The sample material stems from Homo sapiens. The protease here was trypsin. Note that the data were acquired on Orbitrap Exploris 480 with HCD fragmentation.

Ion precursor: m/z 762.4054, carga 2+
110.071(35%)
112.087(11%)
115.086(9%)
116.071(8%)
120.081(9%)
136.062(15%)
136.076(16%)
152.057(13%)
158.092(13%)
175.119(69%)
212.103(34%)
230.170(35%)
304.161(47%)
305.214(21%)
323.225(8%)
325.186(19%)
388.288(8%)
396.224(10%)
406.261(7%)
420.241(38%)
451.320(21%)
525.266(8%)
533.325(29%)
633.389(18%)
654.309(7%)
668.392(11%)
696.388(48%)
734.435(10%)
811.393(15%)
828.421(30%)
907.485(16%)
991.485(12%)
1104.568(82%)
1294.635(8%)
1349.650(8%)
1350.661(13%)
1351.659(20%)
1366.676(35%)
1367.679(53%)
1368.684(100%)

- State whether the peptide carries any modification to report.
  Yes; a TMTpro tag on the N-terminus.

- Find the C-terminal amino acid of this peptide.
  Arginine (R).

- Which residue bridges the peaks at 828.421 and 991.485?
  The spacing of 163.064 matches tyrosine (Y), whose residue mass is 163.063.

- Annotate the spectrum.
  112.087 imm. R-NH3 | 136.076 imm. Y | 158.092 y1-NH3 | 175.119 y1 | 212.103 internal PN | 304.161 y2 | 305.214 intact tag | 325.186 internal PNL | 396.224 internal PNLA | 420.241 b1 | 525.266 internal PNLAE | 533.325 b2 | 654.309 internal PNLAEE | 668.392 a3 | 696.388 b3 | 811.393 y7-NH3 | 828.421 y7 | 907.485 b5 | 991.485 y8 | 1104.568 y9

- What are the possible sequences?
  #1 [TMTpro]-DLYPNLAEER	99%

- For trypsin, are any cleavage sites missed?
  None present.

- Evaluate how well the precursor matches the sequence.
  Computed m/z 762.4049, giving +0.7 ppm error.